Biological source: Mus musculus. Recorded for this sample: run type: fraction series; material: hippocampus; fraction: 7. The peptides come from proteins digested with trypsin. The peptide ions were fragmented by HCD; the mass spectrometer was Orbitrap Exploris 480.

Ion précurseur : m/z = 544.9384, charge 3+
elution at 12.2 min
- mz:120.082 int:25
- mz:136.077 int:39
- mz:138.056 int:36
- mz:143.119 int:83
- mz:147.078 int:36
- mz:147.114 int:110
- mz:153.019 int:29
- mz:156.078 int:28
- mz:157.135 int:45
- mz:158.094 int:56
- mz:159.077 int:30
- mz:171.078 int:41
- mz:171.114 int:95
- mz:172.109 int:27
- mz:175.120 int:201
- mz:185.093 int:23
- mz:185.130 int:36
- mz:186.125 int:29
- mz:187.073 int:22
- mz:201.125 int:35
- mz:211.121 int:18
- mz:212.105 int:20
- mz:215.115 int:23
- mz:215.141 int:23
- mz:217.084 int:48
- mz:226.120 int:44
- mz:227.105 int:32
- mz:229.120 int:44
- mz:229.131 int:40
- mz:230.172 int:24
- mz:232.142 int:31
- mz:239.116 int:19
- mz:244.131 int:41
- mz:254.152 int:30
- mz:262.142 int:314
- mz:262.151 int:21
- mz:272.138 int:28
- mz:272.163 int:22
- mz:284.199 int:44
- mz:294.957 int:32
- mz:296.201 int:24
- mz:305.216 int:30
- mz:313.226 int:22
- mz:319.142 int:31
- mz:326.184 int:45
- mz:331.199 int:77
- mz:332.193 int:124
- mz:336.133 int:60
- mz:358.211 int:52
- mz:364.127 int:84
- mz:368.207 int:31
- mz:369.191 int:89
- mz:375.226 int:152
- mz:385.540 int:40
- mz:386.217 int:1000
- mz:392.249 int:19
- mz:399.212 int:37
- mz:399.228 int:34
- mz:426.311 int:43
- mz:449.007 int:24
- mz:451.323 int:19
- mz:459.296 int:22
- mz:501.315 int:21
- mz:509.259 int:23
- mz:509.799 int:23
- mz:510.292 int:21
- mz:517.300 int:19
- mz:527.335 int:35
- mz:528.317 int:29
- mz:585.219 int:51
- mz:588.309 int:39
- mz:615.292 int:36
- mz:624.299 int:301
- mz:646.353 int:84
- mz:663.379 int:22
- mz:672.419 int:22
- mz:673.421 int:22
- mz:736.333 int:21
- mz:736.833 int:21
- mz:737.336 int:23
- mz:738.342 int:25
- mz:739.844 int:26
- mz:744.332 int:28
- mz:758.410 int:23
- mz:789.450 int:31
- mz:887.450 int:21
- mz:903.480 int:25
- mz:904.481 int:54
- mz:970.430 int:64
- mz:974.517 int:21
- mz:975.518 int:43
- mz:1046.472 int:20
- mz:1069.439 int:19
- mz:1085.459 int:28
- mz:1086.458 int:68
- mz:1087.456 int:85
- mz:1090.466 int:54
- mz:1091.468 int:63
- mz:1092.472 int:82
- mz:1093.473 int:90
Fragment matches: [(175.120, "y1 +R"), (232.142, "y2 +G"), (386.217, "y4 +PG"), (615.292, "y7 +GGD"), (744.332, "y8 +E"), (970.430, "y10 +PE"), (1085.459, "y11 +D"), (392.249, "b1 +[TMTpro]-S"), (663.379, "b3 +RD"), (332.193, "b3^2"), (624.299, "b9^2"), (158.094, "y1-17"), (215.115, "y2-17"), (272.138, "y3-17"), (368.207, "y4-18"), (369.191, "y4-17"), (646.353, "b3-17"), (212.105, "internal-PGG"), (585.219, "internal-PEEGGD"), (305.216, "tag ion")]
Proposed peptide: [TMTpro]-SRDPEEGGDPGGR
ID confidence: almost certain, 99%
Next best: n/a
Modifications: a TMTpro tag on the N-terminus; Elemental formula: C59[13C]7H106N20[15N]2O26; Intensity explained: 40%; Backbone bonds with an ion: 8 of 12; Source protein: Ral guanine nucleotide dissociation stimulator-like 2 (Rgl2, Q61193); Organism: Mus musculus